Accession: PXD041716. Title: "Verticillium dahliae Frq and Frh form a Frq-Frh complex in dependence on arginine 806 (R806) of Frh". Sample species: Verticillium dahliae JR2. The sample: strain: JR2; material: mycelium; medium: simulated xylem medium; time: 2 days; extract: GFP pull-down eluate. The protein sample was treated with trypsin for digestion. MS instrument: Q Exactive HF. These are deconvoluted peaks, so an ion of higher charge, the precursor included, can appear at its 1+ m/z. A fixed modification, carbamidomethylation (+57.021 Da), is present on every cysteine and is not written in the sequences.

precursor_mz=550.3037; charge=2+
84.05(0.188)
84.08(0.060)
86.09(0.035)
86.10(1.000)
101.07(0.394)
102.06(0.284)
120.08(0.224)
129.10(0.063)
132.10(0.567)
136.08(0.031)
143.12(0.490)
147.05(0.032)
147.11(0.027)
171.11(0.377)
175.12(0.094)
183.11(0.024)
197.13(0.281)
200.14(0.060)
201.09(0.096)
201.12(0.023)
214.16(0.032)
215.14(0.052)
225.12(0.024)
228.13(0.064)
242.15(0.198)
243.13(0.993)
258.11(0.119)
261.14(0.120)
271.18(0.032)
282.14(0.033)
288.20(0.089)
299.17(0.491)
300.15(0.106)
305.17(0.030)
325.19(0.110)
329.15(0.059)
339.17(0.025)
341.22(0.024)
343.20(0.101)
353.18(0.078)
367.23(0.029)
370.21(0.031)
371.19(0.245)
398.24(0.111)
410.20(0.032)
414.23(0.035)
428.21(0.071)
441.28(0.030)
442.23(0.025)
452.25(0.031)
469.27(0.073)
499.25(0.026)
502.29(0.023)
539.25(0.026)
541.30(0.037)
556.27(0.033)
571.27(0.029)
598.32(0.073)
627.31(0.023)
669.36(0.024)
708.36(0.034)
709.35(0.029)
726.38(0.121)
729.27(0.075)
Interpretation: GLQVAEAGLEL
Probability: 99%
Chemical formula: C48H82N12O17 | Precursor mass error: +0.7 ppm | Intensity explained: 78% | From protein: Argininosuccinate synthase (BJF96_g8571, A0A2J8D106) | Location: 402-412 | Specificity: one end was not made by the enzyme | Order not fixed by the main ion series: G1-L2
Annotated peaks: 84.05 is immonium E-H2O, 86.10 is immonium L/I, 101.07 is immonium Q, 102.06 is immonium E, 132.10 is y1+, 143.12 is a2+, 171.11 is b2+, 200.14 is internal QV-CO, 201.09 is internal AE, 214.16 is internal LQ-CO, 228.13 is internal QV, 242.15 is internal LQ, 243.13 is y2-H2O+, 258.11 is internal EAG, 261.14 is y2+, 271.18 is a3+, 282.14 is b3-NH3+, 299.17 is b3+, 329.15 is internal AEAG, 341.22 is internal LQV, 371.19 is internal VAEA, 398.24 is b4+, 428.21 is internal QVAE, 441.28 is a5+, 452.25 is b5-NH3+, 469.27 is b5+, 502.29 is y5+, 541.30 is parent-H2O++, 598.32 is b6+, 669.36 is b7+, 708.36 is b8-H2O+, 709.35 is b8-NH3+, 726.38 is b8+